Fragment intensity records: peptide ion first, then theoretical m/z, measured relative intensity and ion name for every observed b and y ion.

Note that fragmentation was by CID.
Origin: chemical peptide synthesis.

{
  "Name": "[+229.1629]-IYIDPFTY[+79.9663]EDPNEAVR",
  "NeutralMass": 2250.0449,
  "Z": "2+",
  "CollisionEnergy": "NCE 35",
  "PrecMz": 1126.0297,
  "peak_mz": [343.25, 345.22, 506.32, 619.40, 685.36, 734.43, 759.32, 800.39, 831.48, 929.43, 954.91, 978.55, 1079.60, 1172.46, 1273.51, 1420.58, 1451.67, 1517.63, 1566.70, 1632.66, 1745.74, 1906.83, 1908.81],
  "int": [50, 20, 110, 100, 750, 1000, 10, 40, 10, 20, 20, 40, 40, 20, 30, 60, 20, 630, 360, 40, 20, 10, 30],
  "label": ["b(1)", "y(3)", "b(2)", "b(3)", "y(6)", "b(4)", "y(12)^2+", "y(7)", "b(5)", "y(8)", "y(15)^2+", "b(6)", "b(7)", "y(9)", "y(10)", "y(11)", "b(9)", "y(12)", "b(10)", "y(13)", "y(14)", "b(13)", "y(15)"]
}

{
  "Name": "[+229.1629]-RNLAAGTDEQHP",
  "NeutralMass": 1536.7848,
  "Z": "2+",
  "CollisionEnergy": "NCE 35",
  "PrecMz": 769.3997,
  "peak_mz": [510.23, 514.79, 579.31, 613.40, 625.26, 643.34, 684.44, 711.87, 1028.57, 1157.61, 1285.67],
  "int": [30, 90, 30, 10, 20, 160, 30, 1000, 190, 30, 110],
  "label": ["y(4)", "b(8)^2+", "b(9)^2+", "b(3)", "y(5)", "b(10)^2+", "b(4)", "b(11)^2+", "b(8)", "b(9)", "b(10)"]
}

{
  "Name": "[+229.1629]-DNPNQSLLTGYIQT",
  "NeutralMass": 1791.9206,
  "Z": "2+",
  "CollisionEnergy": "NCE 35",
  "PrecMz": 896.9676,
  "peak_mz": [345.20, 361.21, 459.24, 524.27, 556.29, 581.29, 670.34, 682.34, 795.42, 798.39, 885.43, 908.51, 995.54, 998.51, 1111.59, 1123.60, 1212.64, 1269.66, 1334.70, 1432.73, 1448.74, 1545.81],
  "int": [50, 150, 140, 50, 150, 130, 70, 380, 370, 360, 90, 20, 170, 750, 1000, 30, 630, 210, 60, 830, 30, 770],
  "label": ["b(1)", "y(3)", "b(2)", "y(4)", "b(3)", "y(5)", "b(4)", "y(6)", "y(7)", "b(5)", "b(6)", "y(8)", "y(9)", "b(7)", "b(8)", "y(10)", "b(9)", "b(10)", "y(12)", "b(11)", "y(13)", "b(12)"]
}